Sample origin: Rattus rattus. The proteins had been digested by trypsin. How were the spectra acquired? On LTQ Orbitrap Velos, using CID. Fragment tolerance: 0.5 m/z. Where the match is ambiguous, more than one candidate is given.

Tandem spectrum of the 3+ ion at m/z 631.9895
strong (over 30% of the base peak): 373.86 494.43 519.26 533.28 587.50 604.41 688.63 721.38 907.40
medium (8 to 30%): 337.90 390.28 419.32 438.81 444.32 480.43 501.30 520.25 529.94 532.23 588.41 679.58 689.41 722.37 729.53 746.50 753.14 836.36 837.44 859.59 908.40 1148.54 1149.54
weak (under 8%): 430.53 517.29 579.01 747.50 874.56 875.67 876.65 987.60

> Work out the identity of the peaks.
390.28 → y3
519.26 → y4
721.38 → y6
836.36 → y7
907.40 → y8
1148.54 → y10
746.50 → b4
373.86 → b4++
859.59 → b5
430.53 → b5++
987.60 → b6
494.43 → b6++
529.94 → b7++
587.50 → b8++
688.63 → b10++
753.14 → b11++
501.30 → y4-H2O
729.53 → b4-NH3
679.58 → b10-H2O++
520.25 → y4 M+1
722.37 → y6 M+1
747.50 → b4 M+1
837.44 → y7 M+1
908.40 → y8 M+1
1149.54 → y10 M+1

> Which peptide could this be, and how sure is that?
[iTRAQ8plex]-RLGDLQADSDESQR 99%

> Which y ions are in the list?
y3, y4, y6, y7, y8 and y10.

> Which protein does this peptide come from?
Unconventional myosin-XVIIIa (Myo18a, D3ZFD0, Rattus norvegicus), residues 1400 to 1413.